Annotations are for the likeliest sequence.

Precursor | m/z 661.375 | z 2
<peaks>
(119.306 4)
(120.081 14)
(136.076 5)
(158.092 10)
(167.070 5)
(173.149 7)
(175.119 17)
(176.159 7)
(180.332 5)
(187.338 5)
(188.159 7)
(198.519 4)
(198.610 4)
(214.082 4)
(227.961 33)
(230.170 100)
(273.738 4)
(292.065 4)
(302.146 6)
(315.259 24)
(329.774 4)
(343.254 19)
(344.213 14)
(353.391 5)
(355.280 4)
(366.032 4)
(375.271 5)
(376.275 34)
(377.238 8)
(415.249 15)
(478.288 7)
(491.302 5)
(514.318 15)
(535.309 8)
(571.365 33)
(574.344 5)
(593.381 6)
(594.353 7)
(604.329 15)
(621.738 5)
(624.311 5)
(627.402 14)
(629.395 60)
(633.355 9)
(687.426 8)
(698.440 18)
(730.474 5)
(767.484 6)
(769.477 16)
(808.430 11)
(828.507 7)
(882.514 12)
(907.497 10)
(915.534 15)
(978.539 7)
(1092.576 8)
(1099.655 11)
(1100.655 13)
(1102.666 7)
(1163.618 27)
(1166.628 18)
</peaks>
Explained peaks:
ion	m/z
y1 +R	175.119
y6	624.311
y8 +LA	808.430
y9 +V	907.497
y10 +A	978.539
b1 +(tmt)-N	344.213
b2 +A	415.249
b3 +V	514.318
b4 +L	627.402
b5 +A	698.440
b6 +A	769.477
y1-NH3	158.092
y3-NH3	302.146
immonium F	120.081
cleaved tag	230.170
Potential peptides: {"(tmt)-NAVLAAFSSGR": 0.99}
Modified residues: a TMT 6/10/11-plex tag on the N-terminus; Elemental formula: C55[13C]4H97N16[15N]O17; Calculated monoisotopic mass: 1320.7353 Da; Backbone bonds with an ion: 7 of 10; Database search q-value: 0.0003; Protein match: Brahma associated protein 55kD (Bap55, Q7K012); Precursor neutral mass: 1320.735 Da; Order not fixed by the main ion series: F7-G10

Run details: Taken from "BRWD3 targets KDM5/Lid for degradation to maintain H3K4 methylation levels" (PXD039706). Sample: Drosophila melanogaster. Sample details: material: embryos; time: 18-24 h after egg laying; extract: anti-HA immunoprecipitation; mixed conditions: BRWD3-HA IP and Oregon-R control IP, 3 replicates each. Enzymatic digestion was performed using trypsin. Acquisition details: instrument Orbitrap Fusion, fragmentation HCD.